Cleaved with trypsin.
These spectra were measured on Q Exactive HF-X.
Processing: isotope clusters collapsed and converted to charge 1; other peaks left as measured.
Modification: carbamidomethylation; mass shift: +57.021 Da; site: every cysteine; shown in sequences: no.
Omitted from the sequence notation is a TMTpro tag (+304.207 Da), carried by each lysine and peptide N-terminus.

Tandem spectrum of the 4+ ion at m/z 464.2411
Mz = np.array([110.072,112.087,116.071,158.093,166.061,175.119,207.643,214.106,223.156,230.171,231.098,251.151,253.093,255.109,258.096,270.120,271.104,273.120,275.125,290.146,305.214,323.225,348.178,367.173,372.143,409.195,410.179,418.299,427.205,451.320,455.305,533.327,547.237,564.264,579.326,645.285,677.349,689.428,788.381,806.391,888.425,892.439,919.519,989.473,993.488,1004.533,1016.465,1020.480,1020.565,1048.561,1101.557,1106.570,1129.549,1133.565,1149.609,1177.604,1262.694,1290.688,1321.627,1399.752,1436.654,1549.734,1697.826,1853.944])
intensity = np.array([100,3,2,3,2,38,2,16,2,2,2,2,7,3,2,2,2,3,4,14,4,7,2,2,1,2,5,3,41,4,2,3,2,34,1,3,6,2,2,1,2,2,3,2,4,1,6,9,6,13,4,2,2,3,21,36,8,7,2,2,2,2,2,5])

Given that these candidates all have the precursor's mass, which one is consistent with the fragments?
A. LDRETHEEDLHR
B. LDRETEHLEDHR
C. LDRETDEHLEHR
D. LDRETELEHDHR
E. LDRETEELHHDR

E: LDRETEELHHDR. Matched b and y fragment ions: 7 for A, 11 for B, 7 for C, 13 for D and 16 for E.

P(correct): 99%
Interpreted peaks:
ion	m/z
Imm-H	110.072
Imm-R-17	112.087
y(1)-17	158.093
y(1)	175.119
y(3)^2	214.106
LH-28 internal	223.156
ET internal	231.098
LH internal	251.151
HD internal	253.093
y(2)-17	273.120
HH internal	275.125
y(2)	290.146
cleaved tag	305.214
y(3)-18	409.195
y(3)-17	410.179
b(1)	418.299
y(3)	427.205
b(2)	533.327
y(4)-17	547.237
y(4)	564.264
y(5)	677.349
b(3)	689.428
y(6)-18	788.381
y(6)	806.391
b(5)	919.519
a(6)	1020.565
b(6)	1048.561
a(7)	1149.609
b(7)	1177.604
a(8)	1262.694
b(8)	1290.688
y(10)	1321.627
y(11)	1436.654
precursor	1853.944